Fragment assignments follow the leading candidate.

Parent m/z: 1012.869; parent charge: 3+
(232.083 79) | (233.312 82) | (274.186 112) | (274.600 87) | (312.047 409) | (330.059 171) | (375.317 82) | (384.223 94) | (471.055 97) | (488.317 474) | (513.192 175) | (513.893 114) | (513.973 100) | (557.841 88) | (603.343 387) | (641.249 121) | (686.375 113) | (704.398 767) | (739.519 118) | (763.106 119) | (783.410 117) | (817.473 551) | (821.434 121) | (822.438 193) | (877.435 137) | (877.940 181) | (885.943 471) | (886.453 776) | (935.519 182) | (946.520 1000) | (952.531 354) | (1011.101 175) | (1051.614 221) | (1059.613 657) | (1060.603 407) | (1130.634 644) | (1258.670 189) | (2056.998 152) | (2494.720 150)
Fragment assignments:
| m/z | ion |
|---|---|
| 274.186 | y2 +VR |
| 488.317 | y4 +TL |
| 603.343 | y5 +D |
| 704.398 | y6 +T |
| 817.473 | y7 +I |
| 946.520 | y8 +E |
| 1059.613 | y9 +L |
| 1130.634 | y10 +A |
| 885.943 | y16 2+ |
| 384.223 | b4 |
| 952.531 | b9 |
| 1051.614 | b10 +V |
| 686.375 | y6-H2O |
| 877.435 | y16-NH3 2+ |
| 822.438 | b8-NH3 |
| 935.519 | b9-NH3 |
| 513.192 | int(PDNGE) |
| 641.249 | int(PDNGEQ) |
| 877.940 | y16-NH3 2+ isotope |
Shortlist:
* LGVNLDNLLVSQPDNGEQALEITDTLVR [90%]
Molecular formula: C130H218N36O47; Calculated mass: 3035.5775 Da; Bond coverage: 12 of 27; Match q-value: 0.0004; From protein: Protein RecA (recA, B8H3I7); Taxon: Caulobacter vibrioides

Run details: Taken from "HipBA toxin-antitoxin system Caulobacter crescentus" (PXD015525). Source species: Caulobacter vibrioides NA1000. Conditions of this sample: strain: NA1000; material: cells; genotype: wild type; time: exponential phase; medium: PYE; extract: SCX fraction, IMAC phosphopeptide enrichment. The protease here was trypsin. The mass spectrometer used was Q Exactive, with HCD as the fragmentation method.